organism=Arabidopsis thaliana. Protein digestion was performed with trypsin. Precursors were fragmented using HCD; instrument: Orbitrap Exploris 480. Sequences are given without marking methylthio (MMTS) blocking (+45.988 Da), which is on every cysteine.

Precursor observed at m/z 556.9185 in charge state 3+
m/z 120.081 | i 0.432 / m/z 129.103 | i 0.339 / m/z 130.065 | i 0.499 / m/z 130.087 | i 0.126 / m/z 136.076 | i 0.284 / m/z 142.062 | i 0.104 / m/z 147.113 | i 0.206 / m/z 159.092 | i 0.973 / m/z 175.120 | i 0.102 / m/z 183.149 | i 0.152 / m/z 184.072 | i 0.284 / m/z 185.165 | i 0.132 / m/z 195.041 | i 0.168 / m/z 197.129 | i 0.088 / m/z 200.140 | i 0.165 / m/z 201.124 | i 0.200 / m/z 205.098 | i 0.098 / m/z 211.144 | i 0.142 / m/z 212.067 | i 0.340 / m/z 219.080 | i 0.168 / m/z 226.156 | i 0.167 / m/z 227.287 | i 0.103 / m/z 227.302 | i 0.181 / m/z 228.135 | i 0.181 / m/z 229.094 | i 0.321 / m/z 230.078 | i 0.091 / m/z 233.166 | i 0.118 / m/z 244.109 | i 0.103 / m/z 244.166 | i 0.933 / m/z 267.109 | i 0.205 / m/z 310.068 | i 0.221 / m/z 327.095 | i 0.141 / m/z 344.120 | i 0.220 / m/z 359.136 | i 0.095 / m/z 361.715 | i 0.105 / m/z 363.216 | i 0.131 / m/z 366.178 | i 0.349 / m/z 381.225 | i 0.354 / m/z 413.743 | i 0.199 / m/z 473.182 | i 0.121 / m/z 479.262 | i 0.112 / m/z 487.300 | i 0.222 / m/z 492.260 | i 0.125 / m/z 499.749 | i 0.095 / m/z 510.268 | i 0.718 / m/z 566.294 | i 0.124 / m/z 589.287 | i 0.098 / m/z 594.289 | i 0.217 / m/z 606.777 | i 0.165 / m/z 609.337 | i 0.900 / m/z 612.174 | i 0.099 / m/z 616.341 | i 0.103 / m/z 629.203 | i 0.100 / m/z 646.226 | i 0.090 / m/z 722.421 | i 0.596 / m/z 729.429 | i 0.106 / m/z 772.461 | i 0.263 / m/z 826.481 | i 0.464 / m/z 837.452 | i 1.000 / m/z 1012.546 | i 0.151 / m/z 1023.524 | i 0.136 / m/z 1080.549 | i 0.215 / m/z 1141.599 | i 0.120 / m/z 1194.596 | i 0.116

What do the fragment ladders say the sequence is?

The uncharged mass of the precursor at m/z 556.9185 (3+) is 1667.734 Da.

y ions, from the C-terminus, starting at water plus a proton (19.018):
y1 147.113: +128.095 = K
y2 244.166: +97.053 = P
y3 381.225: +137.059 = H
y4 510.268: +129.043 = E
y5 609.337: +99.069 = V
y6 722.421: +113.084 = L/I
y7 837.452: +115.031 = D
y8 1023.524: +186.072 = W
y9 1080.549: +57.025 = G
y10 1194.596: +114.047 = N
Remaining mass between the last y ion and MH+: 474.14 = an open gap

With a proton (1.007) as the starting point, the b ladder from the N-terminus reads:
b2 229.094: +228.087 = a gap consistent with M + P, or N + N
b3 344.120: +115.026 = D
b 646.226: +302.106 = an open gap

b 344.120 plus y 1194.596 differs from the neutral mass plus two protons by 131.03 = M

Combined: [228.087]DMNGWDLVEHPK. These steps give only the mass of each gap. Leu and Ile weigh the same, so both are written L.

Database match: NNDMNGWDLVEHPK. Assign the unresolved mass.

- NN: calculated 228.086, observed 228.087
Total: 1667.736 Da calculated, 1667.734 Da from the precursor.

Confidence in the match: 0.99
Interpreted peaks: y7 (837.452), imm(W) (159.092), y2 (244.166), y5 (609.337), y4 (510.268), y6 (722.421), y3 (381.225), internal VEH (366.178), b2-NH3 (212.067), y1-H2O (129.103), b2 (229.094), b3 (344.120), y9 (1080.549), y1 (147.113), internal EH (267.109), y2-H2O (226.156), b3-NH3 (327.095), y8 (1023.524), y3-H2O (363.216), y1-NH3 (130.087), y4-H2O (492.260), internal NGWD (473.182), y10 (1194.596), internal LVEH (479.262), y6^2 (361.715), internal GW (244.109), b6-NH3 (629.203), y10-NH3^2 (589.287), internal GWD (359.136), internal ND (230.078), b6 (646.226)